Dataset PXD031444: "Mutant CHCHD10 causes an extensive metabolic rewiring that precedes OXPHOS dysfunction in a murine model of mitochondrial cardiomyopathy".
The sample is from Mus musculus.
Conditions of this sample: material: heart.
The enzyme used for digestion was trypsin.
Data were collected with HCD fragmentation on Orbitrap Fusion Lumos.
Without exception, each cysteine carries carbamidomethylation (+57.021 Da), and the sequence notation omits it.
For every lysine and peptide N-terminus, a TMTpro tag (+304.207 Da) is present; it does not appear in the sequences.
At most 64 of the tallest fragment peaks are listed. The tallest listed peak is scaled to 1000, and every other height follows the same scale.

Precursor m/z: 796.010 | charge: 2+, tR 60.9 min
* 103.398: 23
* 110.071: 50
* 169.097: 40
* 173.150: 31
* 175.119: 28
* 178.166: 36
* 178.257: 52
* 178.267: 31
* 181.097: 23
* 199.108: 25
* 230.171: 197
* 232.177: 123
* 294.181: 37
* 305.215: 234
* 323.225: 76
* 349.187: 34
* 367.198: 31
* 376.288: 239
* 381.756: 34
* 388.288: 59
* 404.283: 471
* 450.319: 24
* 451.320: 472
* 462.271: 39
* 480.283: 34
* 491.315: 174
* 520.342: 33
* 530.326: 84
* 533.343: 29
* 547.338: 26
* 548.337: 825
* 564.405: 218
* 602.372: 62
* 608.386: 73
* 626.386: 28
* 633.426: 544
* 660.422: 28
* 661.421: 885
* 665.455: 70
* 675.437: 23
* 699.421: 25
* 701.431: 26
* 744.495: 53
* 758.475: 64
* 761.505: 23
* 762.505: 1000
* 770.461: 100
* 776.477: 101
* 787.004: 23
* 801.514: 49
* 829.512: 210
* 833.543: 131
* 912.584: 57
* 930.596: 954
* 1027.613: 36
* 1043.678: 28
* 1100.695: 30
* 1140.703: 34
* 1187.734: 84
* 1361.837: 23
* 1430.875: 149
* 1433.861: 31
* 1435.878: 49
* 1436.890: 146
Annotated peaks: 451.320 [y1 +K] | 564.405 [y2 +L] | 665.455 [y3 +T] | 762.505 [y4 +P] | 833.543 [y5 +A] | 930.596 [y6 +P] | 1043.678 [y7 +I] | 1100.695 [y8 +G] | 1187.734 [y9 +S] | 404.283 [b1 +V] | 491.315 [b2 +S] | 548.337 [b3 +G] | 661.421 [b4 +I] | 758.475 [b5 +P] | 829.512 [b6 +A] | 1027.613 [b8 +PT] | 1140.703 [b9 +L] | 744.495 [y4-H2O] | 912.584 [y6-H2O] | 530.326 [b3-H2O] | 376.288 [a1] | 520.342 [a3] | 633.426 [a4] | 801.514 [a6] | 787.004 [parent-H2O²⁺] | 169.097 [PA internal] | 181.097 [PT-H2O internal] | 199.108 [PT internal] | 367.198 [PAPT internal] | 480.283 [PAPTL internal] | 305.215 [intact tag]
Possible peptides:
1) VSGIPAPTLK, probability 0.99
Intensity explained: 80%
Bonds covered: 9 of 9
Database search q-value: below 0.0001
Protein: Titin (Ttn, A2ASS6)
Position in protein: 33606-33615
Protein's organism: Mus musculus
Order not fixed by the main ion series: none